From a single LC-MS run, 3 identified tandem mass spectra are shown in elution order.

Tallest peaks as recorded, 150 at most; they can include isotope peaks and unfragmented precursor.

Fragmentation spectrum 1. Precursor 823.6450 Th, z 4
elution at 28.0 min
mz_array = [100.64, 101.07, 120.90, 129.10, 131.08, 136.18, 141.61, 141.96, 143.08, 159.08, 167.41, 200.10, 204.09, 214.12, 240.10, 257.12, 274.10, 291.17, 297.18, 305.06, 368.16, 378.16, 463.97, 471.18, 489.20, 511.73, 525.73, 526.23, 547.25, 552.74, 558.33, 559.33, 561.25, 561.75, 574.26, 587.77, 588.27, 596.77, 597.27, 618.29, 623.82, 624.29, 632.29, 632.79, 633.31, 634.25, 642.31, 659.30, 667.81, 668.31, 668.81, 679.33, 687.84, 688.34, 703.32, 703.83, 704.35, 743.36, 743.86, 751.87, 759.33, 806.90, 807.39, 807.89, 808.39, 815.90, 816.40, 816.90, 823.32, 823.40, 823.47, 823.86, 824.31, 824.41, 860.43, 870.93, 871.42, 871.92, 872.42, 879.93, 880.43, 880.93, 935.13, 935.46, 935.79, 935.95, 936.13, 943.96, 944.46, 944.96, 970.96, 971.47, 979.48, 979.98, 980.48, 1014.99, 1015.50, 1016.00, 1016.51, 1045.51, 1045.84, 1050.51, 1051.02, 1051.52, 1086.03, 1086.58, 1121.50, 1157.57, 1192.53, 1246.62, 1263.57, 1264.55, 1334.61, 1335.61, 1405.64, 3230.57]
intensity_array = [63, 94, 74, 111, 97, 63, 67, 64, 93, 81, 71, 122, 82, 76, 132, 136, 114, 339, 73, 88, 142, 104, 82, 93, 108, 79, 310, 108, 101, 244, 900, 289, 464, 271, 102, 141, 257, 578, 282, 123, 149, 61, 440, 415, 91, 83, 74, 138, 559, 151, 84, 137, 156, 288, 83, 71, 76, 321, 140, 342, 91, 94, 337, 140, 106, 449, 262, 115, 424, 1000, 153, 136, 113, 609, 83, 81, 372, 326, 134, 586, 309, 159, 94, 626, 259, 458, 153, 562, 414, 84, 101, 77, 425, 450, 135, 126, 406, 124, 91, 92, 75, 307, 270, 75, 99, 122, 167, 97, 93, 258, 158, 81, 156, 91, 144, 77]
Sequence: TGN[Deamidated]SQPQHQAAAAAAQQQQQC[Carbamidomethyl]GGGGATKPAVSGK
Reliability: high, 95%
Close rivals: n/a
Fragment matches: 291.17 [y3] | 558.33 [y6] | 1086.58 [y13] | 1246.62 [y14] | 623.82 [y14++] | 687.84 [y15++] | 751.87 [y16++] | 815.90 [y17++] | 879.93 [y18++] | 943.96 [y19++] | 979.48 [y20++] | 1014.99 [y21++] | 1050.51 [y22++] | 1086.03 [y23++] | 935.13 [y29+++] | 159.08 [b2] | 274.10 [b3] | 489.20 [b5] | 525.73 [b10++] | 1121.50 [b11] | 561.25 [b11++] | 1192.53 [b12] | 596.77 [b12++] | 1263.57 [b13] | 632.29 [b13++] | 1334.61 [b14] | 667.81 [b14++] | 1405.64 [b15] | 703.32 [b15++] | 129.10 [y1-H2O] | 679.33 [y15-NH3++] | 743.36 [y16-NH3++] | 806.90 [y17-H2O++] | 807.39 [y17-NH3++] | 870.93 [y18-H2O++] | 871.42 [y18-NH3++] | 935.46 [y19-NH3++] | 970.96 [y20-NH3++] | 471.18 [b5-H2O] | 552.74 [b11-NH3++] | 587.77 [b12-H2O++] | 659.30 [b14-NH3++] | 131.08 [a2] | 143.08 [AA internal] | 200.10 [QA internal] | 214.12 [AAA internal] | 257.12 [QQ internal] | 633.31 [PQHQAA internal] | 101.07 [Imm-Q] | 526.23 [b10++ 13C] | 559.33 [y6 13C] | 561.75 [b11++ 13C] | 597.27 [b12++ 13C] | 632.79 [b13++ 13C] | 668.31 [b14++ 13C] | 668.81 [b14++ 13C2] | 703.83 [b15++ 13C] | 743.86 [y16-NH3++ 13C] | 807.89 [y17-NH3++ 13C] | 808.39 [y17-NH3++ 13C2] | 816.40 [y17++ 13C] | 816.90 [y17++ 13C2] | 871.92 [y18-NH3++ 13C] | 872.42 [y18-NH3++ 13C2] | 880.43 [y18++ 13C] | 880.93 [y18++ 13C2] | 935.95 [y19-NH3++ 13C] | 944.46 [y19++ 13C] | 944.96 [y19++ 13C2] | 971.47 [y20-NH3++ 13C] | 979.98 [y20++ 13C] | 980.48 [y20++ 13C2] | 1051.02 [y22++ 13C] | 1051.52 [y22++ 13C2] | 1335.61 [b14 13C]

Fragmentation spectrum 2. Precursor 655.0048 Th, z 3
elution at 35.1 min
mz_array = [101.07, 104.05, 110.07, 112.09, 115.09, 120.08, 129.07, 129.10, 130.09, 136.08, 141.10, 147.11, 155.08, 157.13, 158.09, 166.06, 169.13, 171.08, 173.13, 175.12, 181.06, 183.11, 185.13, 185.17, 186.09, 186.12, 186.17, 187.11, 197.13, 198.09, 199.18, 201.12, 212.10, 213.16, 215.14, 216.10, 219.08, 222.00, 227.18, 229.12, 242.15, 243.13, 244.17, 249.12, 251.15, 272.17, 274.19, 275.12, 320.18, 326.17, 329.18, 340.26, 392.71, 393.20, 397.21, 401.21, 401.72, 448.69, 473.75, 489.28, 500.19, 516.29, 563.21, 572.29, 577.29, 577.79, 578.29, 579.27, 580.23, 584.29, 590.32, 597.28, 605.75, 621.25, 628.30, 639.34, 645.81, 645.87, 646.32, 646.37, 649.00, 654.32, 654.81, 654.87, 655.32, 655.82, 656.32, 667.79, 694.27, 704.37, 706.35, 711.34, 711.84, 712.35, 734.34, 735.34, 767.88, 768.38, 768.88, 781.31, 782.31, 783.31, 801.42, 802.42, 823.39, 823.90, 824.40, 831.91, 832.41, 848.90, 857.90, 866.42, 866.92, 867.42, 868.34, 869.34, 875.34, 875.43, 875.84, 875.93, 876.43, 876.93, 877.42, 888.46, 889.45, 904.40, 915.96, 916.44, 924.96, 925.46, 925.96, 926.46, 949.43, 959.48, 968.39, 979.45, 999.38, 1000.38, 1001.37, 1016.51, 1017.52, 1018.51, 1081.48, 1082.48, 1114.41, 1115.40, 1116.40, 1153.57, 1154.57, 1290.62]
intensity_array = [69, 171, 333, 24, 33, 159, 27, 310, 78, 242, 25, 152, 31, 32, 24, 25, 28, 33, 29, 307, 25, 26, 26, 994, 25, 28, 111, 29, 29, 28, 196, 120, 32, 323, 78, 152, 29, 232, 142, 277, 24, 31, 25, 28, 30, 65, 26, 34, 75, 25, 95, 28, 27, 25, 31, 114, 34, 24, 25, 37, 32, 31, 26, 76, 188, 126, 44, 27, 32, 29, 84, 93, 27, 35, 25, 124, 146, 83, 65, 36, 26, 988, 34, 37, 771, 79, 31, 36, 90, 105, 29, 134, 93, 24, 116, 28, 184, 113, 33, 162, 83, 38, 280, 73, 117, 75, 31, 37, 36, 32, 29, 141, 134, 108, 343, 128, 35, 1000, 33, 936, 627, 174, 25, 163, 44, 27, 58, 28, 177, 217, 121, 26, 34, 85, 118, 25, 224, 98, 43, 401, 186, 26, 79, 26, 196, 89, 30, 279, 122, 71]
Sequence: IVSQLMHHGASPNTTNVR picked at isotope +1
Reliability: high, 90%
Close rivals: n/a
Fragment matches: 175.12 [y1] | 274.19 [y2] | 489.28 [y4] | 590.32 [y5] | 704.37 [y6] | 801.42 [y7] | 401.21 [y7++] | 888.46 [y8] | 959.48 [y9] | 1016.51 [y10] | 1153.57 [y11] | 577.29 [y11++] | 1290.62 [y12] | 645.81 [y12++] | 711.34 [y13++] | 767.88 [y14++] | 831.91 [y15++] | 875.43 [y16++] | 924.96 [y17++] | 213.16 [b2] | 473.75 [b8++] | 158.09 [y1-NH3] | 392.71 [y7-NH3++] | 823.39 [y15-NH3++] | 866.42 [y16-H2O++] | 915.96 [y17-H2O++] | 916.44 [y17-NH3++] | 572.29 [b11-H2O++] | 185.17 [a2] | 129.07 [GA internal] | 187.11 [VS internal] | 198.09 [SQ-H2O internal] | 212.10 [PN internal] | 216.10 [SQ internal] | 242.15 [QL internal] | 275.12 [HH internal] | 329.18 [SQL internal] | 101.07 [Imm-Q] | 104.05 [Imm-M] | 110.07 [Imm-H] | 112.09 [Imm-R-NH3] | 186.17 [a2 13C] | 401.72 [y7++ 13C] | 577.79 [y11++ 13C] | 646.32 [y12++ 13C] | 711.84 [y13++ 13C] | 712.35 [y13++ 13C2] | 768.38 [y14++ 13C] | 768.88 [y14++ 13C2] | 802.42 [y7 13C] | 823.90 [y15-NH3++ 13C] | 824.40 [y15-NH3++ 13C2] | 832.41 [y15++ 13C] | 866.92 [y16-H2O++ 13C] | 875.93 [y16++ 13C] | 876.43 [y16++ 13C2] | 876.93 [y16++ 13C3] | 889.45 [y8 13C] | 925.46 [y17++ 13C] | 925.96 [y17++ 13C2] | 926.46 [y17++ 13C3] | 1017.52 [y10 13C] | 1154.57 [y11 13C]

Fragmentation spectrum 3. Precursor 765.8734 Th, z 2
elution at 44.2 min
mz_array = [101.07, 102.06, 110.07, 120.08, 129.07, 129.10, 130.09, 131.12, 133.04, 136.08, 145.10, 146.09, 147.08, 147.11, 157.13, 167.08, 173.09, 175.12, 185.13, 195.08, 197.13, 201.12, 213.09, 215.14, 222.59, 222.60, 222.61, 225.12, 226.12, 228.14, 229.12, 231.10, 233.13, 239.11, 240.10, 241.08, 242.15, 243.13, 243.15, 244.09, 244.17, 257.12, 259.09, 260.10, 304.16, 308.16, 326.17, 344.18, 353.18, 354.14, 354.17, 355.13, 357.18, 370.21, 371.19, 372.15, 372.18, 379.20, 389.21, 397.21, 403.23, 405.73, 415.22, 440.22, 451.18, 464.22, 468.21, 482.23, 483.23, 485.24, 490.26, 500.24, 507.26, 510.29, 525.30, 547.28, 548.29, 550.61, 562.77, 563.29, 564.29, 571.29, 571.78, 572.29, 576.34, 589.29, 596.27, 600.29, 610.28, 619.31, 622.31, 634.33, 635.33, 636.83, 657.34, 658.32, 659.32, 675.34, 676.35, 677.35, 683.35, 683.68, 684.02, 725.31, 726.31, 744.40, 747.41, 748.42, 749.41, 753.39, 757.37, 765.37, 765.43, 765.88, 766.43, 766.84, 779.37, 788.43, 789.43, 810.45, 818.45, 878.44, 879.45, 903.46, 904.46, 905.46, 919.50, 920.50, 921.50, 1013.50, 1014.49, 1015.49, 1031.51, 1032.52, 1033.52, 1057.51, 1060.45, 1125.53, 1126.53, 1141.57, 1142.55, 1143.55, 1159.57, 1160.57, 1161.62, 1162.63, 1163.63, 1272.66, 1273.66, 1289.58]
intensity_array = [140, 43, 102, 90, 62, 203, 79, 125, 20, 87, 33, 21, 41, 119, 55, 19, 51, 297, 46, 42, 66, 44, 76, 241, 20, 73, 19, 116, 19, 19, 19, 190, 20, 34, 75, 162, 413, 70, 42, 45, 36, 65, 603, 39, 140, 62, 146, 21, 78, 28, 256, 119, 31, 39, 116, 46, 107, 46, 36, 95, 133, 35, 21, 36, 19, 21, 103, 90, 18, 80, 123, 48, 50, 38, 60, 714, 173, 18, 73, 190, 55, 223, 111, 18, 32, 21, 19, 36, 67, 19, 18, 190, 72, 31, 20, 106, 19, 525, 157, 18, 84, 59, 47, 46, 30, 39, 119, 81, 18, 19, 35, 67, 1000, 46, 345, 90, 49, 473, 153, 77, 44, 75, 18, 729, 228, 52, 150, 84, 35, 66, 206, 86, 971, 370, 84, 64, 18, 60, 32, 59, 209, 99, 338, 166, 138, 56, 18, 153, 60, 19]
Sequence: EELQQDLQGSVER
Reliability: very high, 99%
Close rivals: n/a
Fragment matches: 175.12 [y1] | 304.16 [y2] | 403.23 [y3] | 490.26 [y4] | 547.28 [y5] | 675.34 [y6] | 788.43 [y7] | 903.46 [y8] | 1031.51 [y9] | 1159.57 [y10] | 1272.66 [y11] | 636.83 [y11++] | 259.09 [b2] | 372.18 [b3] | 500.24 [b4] | 657.34 [y6-H2O] | 658.32 [y6-NH3] | 1013.50 [y9-H2O] | 1014.49 [y9-NH3] | 507.26 [y9-H2O++] | 1141.57 [y10-H2O] | 1142.55 [y10-NH3] | 571.29 [y10-H2O++] | 241.08 [b2-H2O] | 354.17 [b3-H2O] | 482.23 [b4-H2O] | 610.28 [b5-H2O] | 725.31 [b6-H2O] | 102.06 [a1] | 231.10 [a2] | 344.18 [a3] | 765.88 [parent++] | 201.12 [DL-CO internal] | 215.14 [EL-CO internal] | 225.12 [EL-H2O internal] | 229.12 [DL internal] | 242.15 [LQ internal] | 243.13 [EL internal] | 244.09 [QD internal] | 257.12 [QQ internal] | 353.18 [ELQ-H2O internal] | 357.18 [QDL internal] | 370.21 [LQQ internal] | 371.19 [ELQ internal] | 372.15 [QQD internal] | 485.24 [LQQD internal] | 101.07 [Imm-Q] | 243.15 [LQ internal 13C] | 260.10 [b2 13C] | 483.23 [b4-H2O 13C] | 548.29 [y5 13C] | 571.78 [y10-H2O++ 13C] | 572.29 [y10-H2O++ 13C2] | 659.32 [y6-NH3 13C] | 676.35 [y6 13C] | 677.35 [y6 13C2] | 789.43 [y7 13C] | 904.46 [y8 13C] | 905.46 [y8 13C2] | 1015.49 [y9-NH3 13C] | 1032.52 [y9 13C] | 1033.52 [y9 13C2] | 1143.55 [y10-NH3 13C] | 1160.57 [y10 13C] | 1273.66 [y11 13C]

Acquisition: The sample analysed here came from Homo sapiens. Experimental condition: material: bladder tissue; method: LC-MS/MS, Q Exactive HF. Frag. method: HCD.